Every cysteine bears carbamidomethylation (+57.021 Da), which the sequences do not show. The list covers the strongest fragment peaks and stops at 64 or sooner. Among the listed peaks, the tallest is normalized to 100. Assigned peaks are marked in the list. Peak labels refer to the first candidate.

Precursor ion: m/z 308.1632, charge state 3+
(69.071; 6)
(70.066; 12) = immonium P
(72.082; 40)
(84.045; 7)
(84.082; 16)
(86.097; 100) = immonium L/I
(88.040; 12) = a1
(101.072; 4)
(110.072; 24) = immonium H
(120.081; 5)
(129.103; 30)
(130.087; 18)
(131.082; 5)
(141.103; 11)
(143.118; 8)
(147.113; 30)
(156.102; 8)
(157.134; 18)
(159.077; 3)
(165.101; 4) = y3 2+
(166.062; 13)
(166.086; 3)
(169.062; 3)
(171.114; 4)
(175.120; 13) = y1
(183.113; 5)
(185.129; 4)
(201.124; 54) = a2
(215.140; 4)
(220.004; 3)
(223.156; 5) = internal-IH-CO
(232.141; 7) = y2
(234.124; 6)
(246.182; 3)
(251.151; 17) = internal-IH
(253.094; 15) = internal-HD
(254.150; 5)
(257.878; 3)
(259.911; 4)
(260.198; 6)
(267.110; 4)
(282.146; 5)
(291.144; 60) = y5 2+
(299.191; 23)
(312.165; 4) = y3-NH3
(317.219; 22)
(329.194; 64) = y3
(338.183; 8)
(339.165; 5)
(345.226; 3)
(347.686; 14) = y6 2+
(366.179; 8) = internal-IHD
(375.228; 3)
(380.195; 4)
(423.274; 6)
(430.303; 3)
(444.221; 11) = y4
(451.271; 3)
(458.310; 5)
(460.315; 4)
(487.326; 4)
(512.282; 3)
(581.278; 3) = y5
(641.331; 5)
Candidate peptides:
1. DIIHDPGR: 99%
Molecular formula: C39H63N13O13; Calculated mass: 921.4668 Da; Bonds covered: 6 of 7; Precursor neutral mass: 921.468 Da; Order not fixed by the main ion series: D1-I2

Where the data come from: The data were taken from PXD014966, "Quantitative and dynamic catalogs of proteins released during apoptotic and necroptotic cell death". The sample was sourced from Homo sapiens. The sample: time: 7 h; method: label-free. Proteolysis was carried out with trypsin. These are HCD spectra.